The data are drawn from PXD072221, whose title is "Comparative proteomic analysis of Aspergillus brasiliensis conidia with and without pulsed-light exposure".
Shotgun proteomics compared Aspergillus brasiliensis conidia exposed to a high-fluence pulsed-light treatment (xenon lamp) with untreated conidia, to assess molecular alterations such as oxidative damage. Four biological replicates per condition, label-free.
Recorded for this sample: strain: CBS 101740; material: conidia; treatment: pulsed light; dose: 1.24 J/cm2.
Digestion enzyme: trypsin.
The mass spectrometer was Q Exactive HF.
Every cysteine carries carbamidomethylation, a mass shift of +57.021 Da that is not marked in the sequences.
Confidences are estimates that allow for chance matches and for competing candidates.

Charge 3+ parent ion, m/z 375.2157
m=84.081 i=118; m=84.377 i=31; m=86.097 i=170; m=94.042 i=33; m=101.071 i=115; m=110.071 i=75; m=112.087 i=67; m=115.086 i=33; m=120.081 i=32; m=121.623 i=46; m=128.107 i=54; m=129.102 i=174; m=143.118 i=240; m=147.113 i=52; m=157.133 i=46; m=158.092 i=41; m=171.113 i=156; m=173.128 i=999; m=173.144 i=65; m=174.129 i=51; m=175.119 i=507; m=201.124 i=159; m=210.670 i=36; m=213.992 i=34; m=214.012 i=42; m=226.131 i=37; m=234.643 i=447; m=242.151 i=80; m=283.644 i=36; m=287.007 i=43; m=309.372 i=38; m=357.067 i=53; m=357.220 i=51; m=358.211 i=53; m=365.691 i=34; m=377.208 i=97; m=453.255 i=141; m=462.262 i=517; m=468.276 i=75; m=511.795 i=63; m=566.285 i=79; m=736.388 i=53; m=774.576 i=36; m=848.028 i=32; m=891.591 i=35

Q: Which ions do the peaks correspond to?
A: 175.119 y1 +R; 468.276 y3 +HR; 234.643 y3(2+); 377.208 y6(2+) +AVD; 462.262 y8(2+) +GI; 511.795 y9(2+) +V; 201.124 b2 +TV; 158.092 y1-17; 226.131 y3-17(2+); 566.285 y4-17; 283.644 y4-17(2+); 736.388 y6-17; 453.255 y8-18(2+); 173.128 a2; 143.118 internal GI-28; 171.113 internal GI; 242.151 internal GIA; 86.097 imm(L/I); 110.071 imm(H); 112.087 imm(R-17); 174.129 a2 isotope

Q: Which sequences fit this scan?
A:
1) TVGIAVDHRR	98%

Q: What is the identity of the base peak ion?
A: m/z 173.128 = a2; the first 2 residues (TV), charge 1+, minus CO.

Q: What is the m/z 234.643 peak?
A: The peak at m/z 234.643 comes from y3(2+), that is, the last 3 residues (HRR), charge 2+.